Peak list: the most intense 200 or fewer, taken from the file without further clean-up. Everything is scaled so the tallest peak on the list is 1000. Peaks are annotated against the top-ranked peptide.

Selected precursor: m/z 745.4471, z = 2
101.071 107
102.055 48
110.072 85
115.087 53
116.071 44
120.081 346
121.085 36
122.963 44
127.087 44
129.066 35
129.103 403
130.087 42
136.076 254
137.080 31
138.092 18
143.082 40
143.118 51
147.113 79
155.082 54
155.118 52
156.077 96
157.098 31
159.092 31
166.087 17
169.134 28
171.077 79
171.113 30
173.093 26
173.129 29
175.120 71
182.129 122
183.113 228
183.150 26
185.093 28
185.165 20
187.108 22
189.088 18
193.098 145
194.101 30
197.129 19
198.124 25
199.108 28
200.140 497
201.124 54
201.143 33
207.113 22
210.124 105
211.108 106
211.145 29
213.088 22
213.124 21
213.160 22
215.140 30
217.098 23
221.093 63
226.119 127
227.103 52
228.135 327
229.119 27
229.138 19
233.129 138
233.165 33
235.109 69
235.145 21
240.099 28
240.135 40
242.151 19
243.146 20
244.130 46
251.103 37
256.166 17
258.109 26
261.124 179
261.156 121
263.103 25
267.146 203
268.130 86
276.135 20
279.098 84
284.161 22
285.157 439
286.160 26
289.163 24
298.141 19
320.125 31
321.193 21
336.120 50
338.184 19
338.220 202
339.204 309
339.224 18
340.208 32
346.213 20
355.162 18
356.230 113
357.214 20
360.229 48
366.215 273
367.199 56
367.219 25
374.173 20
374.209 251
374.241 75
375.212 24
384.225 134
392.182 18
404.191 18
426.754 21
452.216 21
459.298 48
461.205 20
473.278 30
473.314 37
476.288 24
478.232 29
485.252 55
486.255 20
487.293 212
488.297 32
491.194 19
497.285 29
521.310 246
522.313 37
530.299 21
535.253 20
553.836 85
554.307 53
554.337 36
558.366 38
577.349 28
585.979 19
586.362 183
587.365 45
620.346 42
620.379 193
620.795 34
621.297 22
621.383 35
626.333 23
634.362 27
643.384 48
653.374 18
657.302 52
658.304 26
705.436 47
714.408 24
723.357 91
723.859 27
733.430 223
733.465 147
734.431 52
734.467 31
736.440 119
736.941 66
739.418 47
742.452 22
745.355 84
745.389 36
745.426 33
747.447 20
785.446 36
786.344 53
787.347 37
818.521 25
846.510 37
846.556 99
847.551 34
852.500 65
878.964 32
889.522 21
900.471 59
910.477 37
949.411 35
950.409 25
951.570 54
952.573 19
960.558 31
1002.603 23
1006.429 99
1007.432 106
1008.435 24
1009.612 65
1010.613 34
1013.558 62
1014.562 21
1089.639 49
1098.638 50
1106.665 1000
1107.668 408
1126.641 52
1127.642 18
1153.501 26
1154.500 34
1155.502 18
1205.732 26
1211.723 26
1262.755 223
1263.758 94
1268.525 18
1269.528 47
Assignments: 1106.665 = y(9) | 200.140 = a(2) | 285.157 = b(3) | 1107.668 = y(9) isotope | 129.103 = y(1)-H2O | 120.081 = imm. F | 228.135 = b(2) | 366.215 = b(4)-H2O | 374.209 = P[+15.9949]FI internal | 521.310 = y(4) | 733.430 = P[+15.9949]FIIVF internal | 1262.755 = y(11) | 487.293 = P[+15.9949]FII internal | 267.146 = b(3)-H2O | 620.379 = y(5) | 586.362 = P[+15.9949]FIIV internal | 261.124 = P[+15.9949]F internal | 733.465 = y(6) | 233.129 = P[+15.9949]F-CO internal | 384.225 = b(4) | 261.156 = y(2) | 736.440 = prec-H2O++ | 356.230 = y(3)-H2O | 101.071 = a(1) | 211.108 = b(2)-NH3 | 210.124 = b(2)-H2O | 846.556 = y(7) | 1263.758 = y(11) isotope | 268.130 = b(3)-NH3 | 553.836 = y(9)++ | 147.113 = y(1) | 374.241 = y(3) | 736.941 = prec-H2O++ isotope | 852.500 = b(8)-H2O | 367.199 = b(4)-NH3 | 951.570 = b(9)-H2O | 734.431 = P[+15.9949]FIIVF internal isotope | 1098.638 = b(10)-H2O | 1089.639 = y(9)-NH3 | 360.229 = IVF internal | 739.418 = b(7)-H2O | 244.130 = y(2)-NH3 | 587.365 = P[+15.9949]FIIV internal isotope | 130.087 = y(1)-NH3 | 473.314 = FIIV internal | 522.313 = y(4) isotope | 554.337 = y(9)++ isotope | 121.085 = imm. F isotope | 621.383 = y(5) isotope | 201.143 = a(2) isotope | 488.297 = P[+15.9949]FII internal isotope | 157.098 = VG internal | 734.467 = y(6) isotope | 473.278 = VP[+15.9949]FI internal | 1211.723 = b(11)-H2O | 286.160 = b(3) isotope | 1205.732 = y(10) | 367.219 = b(4)-H2O isotope | 375.212 = P[+15.9949]FI internal isotope | 626.333 = b(6)-H2O | 213.160 = IV internal | 213.124 = VP[+15.9949] internal | 357.214 = y(3)-NH3 | 185.165 = IV-CO internal | 243.146 = y(2)-H2O | 229.138 = b(2) isotope | 952.573 = b(9)-H2O isotope | 256.166 = VGV internal
Assignment: QVGVP[+15.9949]FIIVFLNK
Estimated confidence: tentative

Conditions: Digest: trypsin. Spectra were acquired by HCD fragmentation; the instrument was Orbitrap Exploris 480.